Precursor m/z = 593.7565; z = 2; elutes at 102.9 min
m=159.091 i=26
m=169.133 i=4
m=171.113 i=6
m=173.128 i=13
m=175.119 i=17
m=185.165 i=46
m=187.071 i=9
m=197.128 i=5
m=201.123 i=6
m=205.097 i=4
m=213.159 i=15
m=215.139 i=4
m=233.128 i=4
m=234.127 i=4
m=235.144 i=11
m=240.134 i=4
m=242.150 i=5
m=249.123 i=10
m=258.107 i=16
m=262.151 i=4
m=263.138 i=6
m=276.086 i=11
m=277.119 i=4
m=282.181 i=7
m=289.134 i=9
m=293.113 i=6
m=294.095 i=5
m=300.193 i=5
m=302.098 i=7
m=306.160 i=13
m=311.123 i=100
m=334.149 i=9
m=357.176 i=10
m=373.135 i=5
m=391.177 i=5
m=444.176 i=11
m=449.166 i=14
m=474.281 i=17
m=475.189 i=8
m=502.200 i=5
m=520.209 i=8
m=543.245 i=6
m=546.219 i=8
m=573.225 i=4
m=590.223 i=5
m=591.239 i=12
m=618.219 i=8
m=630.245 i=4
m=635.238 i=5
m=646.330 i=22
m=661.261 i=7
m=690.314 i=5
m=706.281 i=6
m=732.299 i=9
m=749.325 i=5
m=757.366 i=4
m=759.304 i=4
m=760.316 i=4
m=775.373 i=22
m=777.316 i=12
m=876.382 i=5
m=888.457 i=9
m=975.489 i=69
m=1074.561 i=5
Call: WFGEDAAVYE [0.99]
Elemental formula: C56H71N11O18
Monoisotopic mass: 1185.4979 Da
Explained intensity: 37%
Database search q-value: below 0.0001
Neutral mass: 1185.498 Da
Ion assignments: y2 at 311.123, W immonium at 159.091, int DAA at 258.107, int FGED at 449.166, a2 at 306.160, b7 at 777.316, int DAAV at 357.176, b2 at 334.149, b4 at 520.209, int GED at 302.098, y2-H2O at 293.113, b6 at 706.281, b8 at 876.382, b3 at 391.177, a7 at 749.325, int GEDA at 373.135, b4-H2O at 502.200, int AAV at 242.150, b5 at 635.238, b7-H2O at 759.304

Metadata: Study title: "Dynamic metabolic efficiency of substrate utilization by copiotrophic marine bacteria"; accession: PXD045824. Species listed for the study: Alteromonas macleodii and Ruegeria pomeroyi DSS-3. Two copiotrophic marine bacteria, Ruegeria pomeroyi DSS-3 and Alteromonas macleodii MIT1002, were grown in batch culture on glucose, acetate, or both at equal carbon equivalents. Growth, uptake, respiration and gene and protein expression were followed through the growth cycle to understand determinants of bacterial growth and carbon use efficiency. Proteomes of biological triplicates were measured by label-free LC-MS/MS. Experimental condition: strain: DSS-3; material: cells; medium: glucose + acetate. The protein sample was treated with trypsin for digestion. MS/MS acquired on Orbitrap Fusion.